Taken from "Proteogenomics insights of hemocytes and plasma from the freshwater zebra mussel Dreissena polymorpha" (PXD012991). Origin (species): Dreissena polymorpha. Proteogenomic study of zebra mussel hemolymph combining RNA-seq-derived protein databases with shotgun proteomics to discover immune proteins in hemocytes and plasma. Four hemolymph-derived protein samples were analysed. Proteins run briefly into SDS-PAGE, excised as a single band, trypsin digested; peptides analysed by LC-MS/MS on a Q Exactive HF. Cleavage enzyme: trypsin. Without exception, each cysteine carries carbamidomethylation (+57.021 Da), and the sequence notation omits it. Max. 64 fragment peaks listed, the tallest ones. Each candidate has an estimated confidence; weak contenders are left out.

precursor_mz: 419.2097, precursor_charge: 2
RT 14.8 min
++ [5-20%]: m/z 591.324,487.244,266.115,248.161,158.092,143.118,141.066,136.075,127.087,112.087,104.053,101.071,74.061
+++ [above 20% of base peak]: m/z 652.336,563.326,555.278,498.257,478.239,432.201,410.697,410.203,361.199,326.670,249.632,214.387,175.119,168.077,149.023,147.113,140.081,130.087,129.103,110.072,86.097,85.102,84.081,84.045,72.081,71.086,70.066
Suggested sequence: QGPGHWR - probable, 95%
Modifications: none
Theoretical neutral mass: 836.4042 Da
Precursor mass error: +0.8 ppm
Bonds covered: 5 of 6
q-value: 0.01
Taxon: Dreissena polymorpha
Precursor neutral mass: 836.405 Da
Ions assigned:
y1 175.119
y2 361.199
y3 498.257
y4 555.278
y5 652.336
y5^2+ 326.670
b2-18 168.077
b3-17 266.115
a1 101.071
a2 158.092
parent-18^2+ 410.203
parent-17^2+ 410.697
Imm-P 70.066
Imm-Q-17 84.045
Imm-H 110.072
Imm-R-17 112.087